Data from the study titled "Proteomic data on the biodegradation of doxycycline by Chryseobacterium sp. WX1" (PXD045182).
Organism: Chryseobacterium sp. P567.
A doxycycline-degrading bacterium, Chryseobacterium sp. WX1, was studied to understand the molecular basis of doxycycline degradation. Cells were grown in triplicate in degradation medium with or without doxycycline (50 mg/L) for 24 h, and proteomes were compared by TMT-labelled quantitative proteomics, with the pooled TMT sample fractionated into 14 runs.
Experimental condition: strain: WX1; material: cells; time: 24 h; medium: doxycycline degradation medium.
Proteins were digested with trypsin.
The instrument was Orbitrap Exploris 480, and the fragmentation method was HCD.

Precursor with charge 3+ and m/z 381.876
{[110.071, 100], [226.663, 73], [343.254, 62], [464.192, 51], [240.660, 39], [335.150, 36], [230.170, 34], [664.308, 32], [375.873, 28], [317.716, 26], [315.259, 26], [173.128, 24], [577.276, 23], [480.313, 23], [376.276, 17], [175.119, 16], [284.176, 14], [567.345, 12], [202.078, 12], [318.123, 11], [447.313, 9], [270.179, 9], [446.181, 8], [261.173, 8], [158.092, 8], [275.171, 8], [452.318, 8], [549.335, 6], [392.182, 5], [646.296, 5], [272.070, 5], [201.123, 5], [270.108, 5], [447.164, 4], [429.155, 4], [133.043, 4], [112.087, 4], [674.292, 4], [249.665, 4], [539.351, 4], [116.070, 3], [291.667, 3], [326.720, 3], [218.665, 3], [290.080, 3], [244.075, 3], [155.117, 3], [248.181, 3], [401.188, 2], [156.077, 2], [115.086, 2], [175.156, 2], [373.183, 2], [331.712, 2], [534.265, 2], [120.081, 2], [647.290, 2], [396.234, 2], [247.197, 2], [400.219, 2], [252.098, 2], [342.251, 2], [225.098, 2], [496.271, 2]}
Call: [+229.1629]-LHSIEC[+57.0215]R
Confidence: 99%
Other candidates: nothing close
Modifications: a TMT 6/10/11-plex tag on the N-terminus and carbamidomethylation on C6 | Molecular formula: C45[13C]4H83N14[15N]O14S | Intensity explained: 74% | Cleavages seen: 6 of 6 | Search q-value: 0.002 | Precursor neutral mass: 1142.606 Da
Ion assignments:
{[110.071, 100] "imm H", [226.663, 73] "?", [343.254, 62] "b1", [464.192, 51] "y3", [240.660, 39] "b2^2+", [335.150, 36] "y2", [230.170, 34] "intact tag", [664.308, 32] "y5", [375.873, 28] "prec-H2O^3+", [317.716, 26] "?", [315.259, 26] "a1", [173.128, 24] "internal-SI-CO", [577.276, 23] "y4", [480.313, 23] "b2", [376.276, 17] "?", [175.119, 16] "y1", [284.176, 14] "b3^2+", [567.345, 12] "b3", [202.078, 12] "?", [318.123, 11] "y2-NH3", [447.313, 9] "?", [270.179, 9] "?", [446.181, 8] "y3-H2O", [261.173, 8] "?", [158.092, 8] "y1-NH3", [275.171, 8] "b3-H2O^2+", [452.318, 8] "a2", [549.335, 6] "b3-H2O", [392.182, 5] "y6-H2O^2+", [646.296, 5] "y5-H2O", [272.070, 5] "internal-EC[+57.0215]-H2O", [201.123, 5] "internal-SI", [270.108, 5] "?", [447.164, 4] "y3-NH3", [429.155, 4] "?", [133.043, 4] "imm C(cam)", [112.087, 4] "imm R-NH3", [674.292, 4] "?", [249.665, 4] "?", [539.351, 4] "a3", [116.070, 3] "?", [291.667, 3] "?", [326.720, 3] "?", [218.665, 3] "?", [290.080, 3] "internal-EC[+57.0215]", [244.075, 3] "?", [155.117, 3] "?", [248.181, 3] "?", [401.188, 2] "y6^2+", [156.077, 2] "?", [115.086, 2] "?", [175.156, 2] "?", [373.183, 2] "?", [331.712, 2] "b4-H2O^2+", [534.265, 2] "?", [120.081, 2] "?", [647.290, 2] "?", [396.234, 2] "b5-H2O^2+", [247.197, 2] "?", [400.219, 2] "?", [252.098, 2] "?", [342.251, 2] "?", [225.098, 2] "internal-HS", [496.271, 2] "?"}